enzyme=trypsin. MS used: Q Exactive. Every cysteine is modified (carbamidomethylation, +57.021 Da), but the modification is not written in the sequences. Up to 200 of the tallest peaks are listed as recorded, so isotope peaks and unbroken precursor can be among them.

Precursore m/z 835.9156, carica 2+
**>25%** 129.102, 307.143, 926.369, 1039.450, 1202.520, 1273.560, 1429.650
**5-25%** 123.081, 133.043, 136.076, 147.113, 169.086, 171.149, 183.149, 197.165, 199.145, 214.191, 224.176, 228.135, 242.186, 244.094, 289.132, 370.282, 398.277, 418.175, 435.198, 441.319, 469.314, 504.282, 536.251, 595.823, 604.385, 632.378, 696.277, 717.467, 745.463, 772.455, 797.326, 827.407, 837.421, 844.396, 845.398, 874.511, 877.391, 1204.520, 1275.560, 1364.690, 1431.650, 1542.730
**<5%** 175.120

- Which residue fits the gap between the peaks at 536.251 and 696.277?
  Gap of 160.026 observed, consistent with residue mass 160.031 for cysteine (C) with carbamidomethylation.

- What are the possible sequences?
    KIGVAYLETCTQCK [high]

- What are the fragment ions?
  129.102 [y1-H2O]; 1273.560 [y10]; 1429.650 [y12]; 1202.520 [y9]; 307.143 [y2]; 1039.450 [y8]; 926.369 [y7]; 797.326 [y6]; 370.282 [a4]; 827.407 [parent-NH3 2+]; 398.277 [b4]; 469.314 [b5]; 441.319 [a5]; 1542.730 [y13]; 536.251 [y4]; 696.277 [y5]; 632.378 [b6]; 136.076 [Imm-Y]; 147.113 [y1]; 242.186 [b2]; 745.463 [b7]; 874.511 [b8]; 1364.690 [b12]; 604.385 [a6]; 133.043 [Imm-C(cam)]; 418.175 [y3-NH3]; 214.191 [a2]; 228.135 [int. GVA]; 224.176 [b2-H2O]; 717.467 [a7]; 289.132 [y2-H2O]; 435.198 [y3]

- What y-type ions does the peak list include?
  y1, y2, y3, y4, y5, y6, y7, y8, y9, y10, y12 and y13.

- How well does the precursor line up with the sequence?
  Referenced to the computed m/z of 835.9157, the error is -0.1 ppm.